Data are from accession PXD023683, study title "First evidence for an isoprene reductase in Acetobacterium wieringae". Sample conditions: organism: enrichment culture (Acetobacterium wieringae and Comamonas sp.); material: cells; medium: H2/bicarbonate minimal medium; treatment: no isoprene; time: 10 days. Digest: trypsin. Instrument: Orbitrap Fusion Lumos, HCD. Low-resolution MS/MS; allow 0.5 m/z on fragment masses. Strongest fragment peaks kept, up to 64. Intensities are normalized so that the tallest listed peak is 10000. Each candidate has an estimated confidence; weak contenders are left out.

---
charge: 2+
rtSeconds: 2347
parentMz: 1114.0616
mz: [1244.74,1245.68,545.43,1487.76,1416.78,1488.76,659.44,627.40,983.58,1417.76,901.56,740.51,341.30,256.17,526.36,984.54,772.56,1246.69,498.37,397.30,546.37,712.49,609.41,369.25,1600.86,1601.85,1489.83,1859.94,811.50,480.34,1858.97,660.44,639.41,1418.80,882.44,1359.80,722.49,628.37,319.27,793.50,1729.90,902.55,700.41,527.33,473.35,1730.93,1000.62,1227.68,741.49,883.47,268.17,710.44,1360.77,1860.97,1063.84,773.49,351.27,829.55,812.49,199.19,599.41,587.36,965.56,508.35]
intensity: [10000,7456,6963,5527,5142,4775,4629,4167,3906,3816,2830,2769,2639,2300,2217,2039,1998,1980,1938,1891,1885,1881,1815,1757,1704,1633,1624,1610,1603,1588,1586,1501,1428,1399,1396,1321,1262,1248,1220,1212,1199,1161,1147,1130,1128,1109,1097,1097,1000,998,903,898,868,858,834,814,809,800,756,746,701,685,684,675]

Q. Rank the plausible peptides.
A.
1. TPGIEEIAGDPFVEINPETAK, probability 0.99

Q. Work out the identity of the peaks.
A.
- y11, 1244.74
- y11 13C, 1245.68
- y5, 545.43
- y14, 1487.76
- y13, 1416.78
- y14 13C, 1488.76
- y6, 659.44
- b6, 627.40
- b10, 983.58
- y13 13C, 1417.76
- y8, 901.56
- b7, 740.51
- a4, 341.30
- b3, 256.17
- b10 13C, 984.54
- y7, 772.56
- b5, 498.37
- y5 13C, 546.37
- a7, 712.49
- b6-H2O, 609.41
- b4, 369.25
- y15, 1600.86
- y15 13C, 1601.85
- y17 13C, 1859.94
- b8, 811.50
- b5-H2O, 480.34
- y17, 1858.97
- y6 13C, 660.44
- y12, 1359.80
- b7-H2O, 722.49
- b6 13C, 628.37
- y3, 319.27
- b8-H2O, 793.50
- y16, 1729.90
- y8 13C, 902.55
- y16 13C, 1730.93
- y9, 1000.62
- b12, 1227.68
- b7 13C, 741.49
- y12 13C, 1360.77
- y20++, 1063.84
- y7 13C, 773.49
- b4-H2O, 351.27
- b8 13C, 812.49
- b2, 199.19
- a6, 599.41
- b10-H2O, 965.56

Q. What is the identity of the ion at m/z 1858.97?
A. Ion: y17. m/z: 1858.97. Corresponds to the last 17 residues (EEIAGDPFVEINPETAK), charge 1+.